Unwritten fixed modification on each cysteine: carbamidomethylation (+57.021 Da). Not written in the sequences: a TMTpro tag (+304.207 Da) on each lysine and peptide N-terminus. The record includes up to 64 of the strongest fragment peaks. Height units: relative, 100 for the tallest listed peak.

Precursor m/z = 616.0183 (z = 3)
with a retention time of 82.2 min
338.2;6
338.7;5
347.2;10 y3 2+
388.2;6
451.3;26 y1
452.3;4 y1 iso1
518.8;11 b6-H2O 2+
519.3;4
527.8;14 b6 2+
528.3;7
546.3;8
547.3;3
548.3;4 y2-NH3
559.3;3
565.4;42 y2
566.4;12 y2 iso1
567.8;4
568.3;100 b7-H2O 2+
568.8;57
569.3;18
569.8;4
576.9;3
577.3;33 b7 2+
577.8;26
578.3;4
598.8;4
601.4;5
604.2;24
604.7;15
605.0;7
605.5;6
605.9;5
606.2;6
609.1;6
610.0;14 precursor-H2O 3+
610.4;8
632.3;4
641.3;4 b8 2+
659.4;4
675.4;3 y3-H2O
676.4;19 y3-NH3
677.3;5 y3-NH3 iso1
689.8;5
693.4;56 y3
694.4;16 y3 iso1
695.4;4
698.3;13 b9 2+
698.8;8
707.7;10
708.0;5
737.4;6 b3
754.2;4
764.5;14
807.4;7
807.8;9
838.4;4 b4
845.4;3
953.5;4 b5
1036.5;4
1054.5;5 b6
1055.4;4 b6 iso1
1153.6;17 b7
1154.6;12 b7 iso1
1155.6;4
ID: VFWTDTVQNK, probability 99%
PTMs: only the fixed ones | Error: +2.6 ppm | Matched intensity: 57% | Backbone bonds with an ion: 7 of 9 | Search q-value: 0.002 | Precursor neutral mass: 1845.033 Da | Residues whose order the peaks leave open: V1-W3

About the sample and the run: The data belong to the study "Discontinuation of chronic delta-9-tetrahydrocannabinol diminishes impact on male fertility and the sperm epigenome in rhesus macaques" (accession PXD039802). This sample is of Macaca mulatta origin. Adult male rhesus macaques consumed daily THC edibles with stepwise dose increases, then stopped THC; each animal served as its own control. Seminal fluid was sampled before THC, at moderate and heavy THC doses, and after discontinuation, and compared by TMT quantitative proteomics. Sample conditions: run type: fraction series; material: seminal fluid; mixed conditions: pre-THC, moderate THC, heavy THC and post-discontinuation samples plus pooled reference. Cleaved with trypsin. Instrument | Orbitrap Fusion. Fragment masses are of low resolution, good to about 0.5 m/z.